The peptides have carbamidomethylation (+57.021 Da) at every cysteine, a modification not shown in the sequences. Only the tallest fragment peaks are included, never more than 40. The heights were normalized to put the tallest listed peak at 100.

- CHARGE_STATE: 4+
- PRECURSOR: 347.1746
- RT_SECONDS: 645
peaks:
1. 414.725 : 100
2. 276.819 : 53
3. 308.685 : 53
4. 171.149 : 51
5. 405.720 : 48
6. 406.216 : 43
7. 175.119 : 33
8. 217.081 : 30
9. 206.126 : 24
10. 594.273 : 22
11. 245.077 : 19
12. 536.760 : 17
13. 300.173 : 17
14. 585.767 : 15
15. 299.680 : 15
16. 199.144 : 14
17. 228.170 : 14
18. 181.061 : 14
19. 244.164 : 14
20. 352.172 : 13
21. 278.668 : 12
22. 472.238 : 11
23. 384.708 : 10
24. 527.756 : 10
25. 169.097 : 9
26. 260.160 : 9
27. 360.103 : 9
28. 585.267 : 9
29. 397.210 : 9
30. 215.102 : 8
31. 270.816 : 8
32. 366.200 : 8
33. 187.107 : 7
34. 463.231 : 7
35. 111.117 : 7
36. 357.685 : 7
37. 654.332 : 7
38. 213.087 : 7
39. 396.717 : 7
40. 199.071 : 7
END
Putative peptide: VVDEDPDERRR
Probability correct: 0.99
Elemental formula: C55H92N20O22; Calculated monoisotopic mass: 1384.6695 Da; Explained intensity: 83%; Backbone bonds with an ion: 8 of 10; Source protein: Cyclic AMP-responsive element-binding protein 5 (CREB5, Q02930); Order not shown by the fragments: none
Assigned peaks: 175.12 [y1]; 244.16 [y3²⁺]; 308.69 [y4²⁺]; 206.13 [y4³⁺]; 366.20 [y5²⁺]; 414.73 [y6²⁺]; 276.82 [y6³⁺]; 472.24 [y7²⁺]; 536.76 [y8²⁺]; 594.27 [y9²⁺]; 199.14 [b2]; 299.68 [y4-H2O²⁺]; 300.17 [y4-NH3²⁺]; 357.69 [y5-NH3²⁺]; 405.72 [y6-H2O²⁺]; 406.22 [y6-NH3²⁺]; 463.23 [y7-H2O²⁺]; 527.76 [y8-H2O²⁺]; 585.27 [y9-H2O²⁺]; 171.15 [a2]; 187.11 [VD-CO internal]; 213.09 [DP internal]; 215.10 [VD internal]; 217.08 [DE-CO internal]; 245.08 [DE internal]; 360.10 [DED internal]; 654.33 [PDERR internal]

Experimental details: Organism(s): Homo sapiens. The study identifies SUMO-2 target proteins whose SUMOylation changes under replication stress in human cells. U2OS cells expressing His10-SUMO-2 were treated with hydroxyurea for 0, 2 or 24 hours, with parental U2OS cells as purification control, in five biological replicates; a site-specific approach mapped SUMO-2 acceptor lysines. Peptides were generated by digestion with trypsin. Fragmentation was done with HCD.